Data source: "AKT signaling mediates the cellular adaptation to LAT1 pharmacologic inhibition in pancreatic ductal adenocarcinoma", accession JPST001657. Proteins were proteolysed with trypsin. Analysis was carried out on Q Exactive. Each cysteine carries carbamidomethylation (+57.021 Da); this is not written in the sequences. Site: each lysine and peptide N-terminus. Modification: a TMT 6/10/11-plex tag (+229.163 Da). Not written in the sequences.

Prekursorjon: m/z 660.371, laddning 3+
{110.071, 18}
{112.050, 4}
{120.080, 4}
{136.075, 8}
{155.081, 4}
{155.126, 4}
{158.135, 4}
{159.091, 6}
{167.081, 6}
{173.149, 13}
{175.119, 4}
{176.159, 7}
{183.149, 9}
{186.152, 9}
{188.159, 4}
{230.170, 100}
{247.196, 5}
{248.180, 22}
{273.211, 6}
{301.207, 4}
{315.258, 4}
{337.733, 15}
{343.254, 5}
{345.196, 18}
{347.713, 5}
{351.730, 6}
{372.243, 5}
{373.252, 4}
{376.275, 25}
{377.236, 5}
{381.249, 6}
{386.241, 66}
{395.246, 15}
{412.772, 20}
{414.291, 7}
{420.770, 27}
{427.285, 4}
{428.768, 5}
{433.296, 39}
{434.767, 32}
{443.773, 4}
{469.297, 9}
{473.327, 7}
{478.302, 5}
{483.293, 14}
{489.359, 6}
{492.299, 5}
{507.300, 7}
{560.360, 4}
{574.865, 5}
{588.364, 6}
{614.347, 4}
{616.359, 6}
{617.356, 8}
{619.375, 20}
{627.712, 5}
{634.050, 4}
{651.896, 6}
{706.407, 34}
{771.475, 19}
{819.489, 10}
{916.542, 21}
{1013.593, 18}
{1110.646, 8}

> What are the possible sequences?
DKS[Phospho]PPPLSWGK (confident, 99%)

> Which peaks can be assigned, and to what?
{"Imm-W": 159.091, "tag ion": 230.170, "b1": 345.196, "b2++": 351.730, "y1": 376.275, "b3-H3PO4++": 386.241, "y2": 433.296, "b4-H3PO4++": 434.767, "b5-H3PO4++": 483.293, "y7++": 507.300, "b7-H3PO4++": 588.364, "y3": 619.375, "prec-H3PO4+++": 627.712, "y4": 706.407, "b3-H3PO4": 771.475, "y5": 819.489, "y6": 916.542, "y7": 1013.593, "y8": 1110.646}